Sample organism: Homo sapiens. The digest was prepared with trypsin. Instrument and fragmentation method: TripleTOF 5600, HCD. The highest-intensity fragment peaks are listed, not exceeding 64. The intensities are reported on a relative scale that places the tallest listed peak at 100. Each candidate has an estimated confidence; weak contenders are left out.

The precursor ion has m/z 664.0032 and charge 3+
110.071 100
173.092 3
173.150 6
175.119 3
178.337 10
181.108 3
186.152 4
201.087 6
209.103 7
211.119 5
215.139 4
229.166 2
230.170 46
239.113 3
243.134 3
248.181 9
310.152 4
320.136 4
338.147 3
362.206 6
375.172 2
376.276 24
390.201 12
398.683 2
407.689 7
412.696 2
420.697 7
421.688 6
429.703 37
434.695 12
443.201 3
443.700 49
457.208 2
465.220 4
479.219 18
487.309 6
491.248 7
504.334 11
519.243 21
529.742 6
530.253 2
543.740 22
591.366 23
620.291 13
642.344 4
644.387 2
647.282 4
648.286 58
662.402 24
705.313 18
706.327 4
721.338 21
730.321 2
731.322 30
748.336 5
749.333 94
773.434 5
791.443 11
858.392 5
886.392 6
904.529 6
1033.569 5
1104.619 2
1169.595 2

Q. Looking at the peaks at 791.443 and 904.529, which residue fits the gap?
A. With a residue mass of 113.084, leucine or isoleucine (L/I) matches the gap of 113.086.

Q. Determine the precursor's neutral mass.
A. 1988.988 Da [(m/z − 1.00728) × 3].

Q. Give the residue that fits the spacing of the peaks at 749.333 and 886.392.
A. The match is histidine (H): gap 137.059, residue mass 137.059.

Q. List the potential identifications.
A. [TMT6plex]-C[Carbamidomethyl]EETHAELEASQK[TMT6plex]
Reliability: high, 99%

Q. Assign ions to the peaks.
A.
| m/z | ion |
|---|---|
| 110.071 | H immonium |
| 173.092 | int(AE-CO) |
| 181.108 | int(HA-CO) |
| 201.087 | int(AE) |
| 209.103 | int(HA) |
| 211.119 | int(TH-CO) |
| 215.139 | int(EL-CO) |
| 230.170 | tag ion |
| 239.113 | int(TH) |
| 243.134 | int(EL) |
| 310.152 | int(THA) |
| 320.136 | int(HAE-H2O) |
| 338.147 | int(HAE) |
| 362.206 | a1+ |
| 376.276 | y1+ |
| 390.201 | b1+ |
| 434.695 | b5-H2O++ |
| 443.700 | b5++ |
| 479.219 | b6++ |
| 487.309 | y2-NH3+ |
| 491.248 | a2+ |
| 504.334 | y2+ |
| 519.243 | b2+ |
| 543.740 | b7++ |
| 591.366 | y3+ |
| 620.291 | a3+ |
| 644.387 | y4-H2O+ |
| 648.286 | b3+ |
| 662.402 | y4+ |
| 721.338 | a4+ |
| 731.322 | b4-H2O+ |
| 749.333 | b4+ |
| 773.434 | y5-H2O+ |
| 791.443 | y5+ |
| 858.392 | a5+ |
| 886.392 | b5+ |
| 904.529 | y6+ |
| 1033.569 | y7+ |
| 1104.619 | y8+ |

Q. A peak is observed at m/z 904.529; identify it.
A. Peak m/z 904.529 -> y6+: the last 6 residues (LEASQK), charge 1+.